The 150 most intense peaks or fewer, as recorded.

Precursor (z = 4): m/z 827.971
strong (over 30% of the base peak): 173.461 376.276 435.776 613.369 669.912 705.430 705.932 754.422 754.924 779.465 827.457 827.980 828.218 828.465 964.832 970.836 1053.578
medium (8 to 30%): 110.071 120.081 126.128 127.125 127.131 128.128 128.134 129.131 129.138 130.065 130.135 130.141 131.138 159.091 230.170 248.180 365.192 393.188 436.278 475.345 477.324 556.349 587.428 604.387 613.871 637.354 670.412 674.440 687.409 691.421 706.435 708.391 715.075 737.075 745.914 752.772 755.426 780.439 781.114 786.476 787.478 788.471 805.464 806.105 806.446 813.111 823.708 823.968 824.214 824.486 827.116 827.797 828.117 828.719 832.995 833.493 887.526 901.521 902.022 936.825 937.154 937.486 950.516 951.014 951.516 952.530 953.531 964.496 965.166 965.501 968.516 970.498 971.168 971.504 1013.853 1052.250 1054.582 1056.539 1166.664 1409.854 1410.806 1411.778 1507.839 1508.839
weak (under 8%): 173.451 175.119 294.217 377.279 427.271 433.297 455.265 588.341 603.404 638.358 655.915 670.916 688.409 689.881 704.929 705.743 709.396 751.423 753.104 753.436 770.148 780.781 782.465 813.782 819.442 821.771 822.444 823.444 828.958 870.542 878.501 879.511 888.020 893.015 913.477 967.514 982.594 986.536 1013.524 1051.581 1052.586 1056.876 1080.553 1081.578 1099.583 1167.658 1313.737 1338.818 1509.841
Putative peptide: [TMT6plex]-K[TMT6plex]PADLQNLAPGTHPPFITFNSEVK[TMT6plex]
Probability: 99%
Modified residues: a TMT 6/10/11-plex tag on the N-terminus, a TMT 6/10/11-plex tag on K1 and a TMT 6/10/11-plex tag on K24
Monoisotopic mass: 3307.8537 Da
Protein: Chloride intracellular channel protein 4 (CLIC4, Q9Y696)
Protein's organism: Homo sapiens
Observed mass: 3307.855 Da
What each peak is: Imm-H (110.071); Imm-F (120.081); reporter (126.128); reporter (127.125); reporter (127.131); reporter (128.128); reporter (128.134); reporter (129.131); reporter (129.138); reporter (130.135); reporter (130.141); reporter (131.138); intact tag (230.170); b1^2+ (294.217); y1 (376.276); y1 iso1 (377.279); internal-PGTH (393.188); b4^2+ (435.776); b4^2+ iso1 (436.278); internal-PPFI (455.265); y2 (475.345); b6^2+ (556.349); b1 (587.428); y3 (604.387); b7^2+ (613.369); b7^2+ iso1 (613.871); b8^2+ (669.912); b8^2+ iso1 (670.412); b8^2+ iso2 (670.916); y4 (691.421); b9^2+ (705.430); b9^2+ iso1 (705.932); b9^2+ iso2 (706.435); b16^3+ (715.075); y11-NH3^2+ (745.914); b17^3+ (752.772); b17^3+ iso1 (753.104); b17^3+ iso2 (753.436); y11^2+ (754.422); y11^2+ iso1 (754.924); y11^2+ iso2 (755.426); b11^2+ (782.465); y5 (805.464); y20^3+ (813.782); precursor-NH3^4+ (823.708); b12-NH3^2+ (824.486); b12^2+ (832.995); b12^2+ iso1 (833.493); b4 (870.542); b13-NH3^2+ (893.015); b13^2+ (901.521); b13^2+ iso1 (902.022); y15^2+ (950.516); y15^2+ iso1 (951.014); y15^2+ iso2 (951.516); y6 (952.530); y6 iso1 (953.531); y7 (1053.578); y7 iso1 (1054.582); y8 (1166.664); y8 iso1 (1167.658); y9 (1313.737); b8 (1338.818); b9 (1409.854); y11 (1507.839); y11 iso1 (1508.839); y11 iso2 (1509.841)

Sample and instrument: The sample material stems from Homo sapiens. Sample details: material: sperm from semen; clinical group: normal. Protease used: trypsin. The peptide ions were fragmented by HCD; the mass spectrometer was Orbitrap Fusion.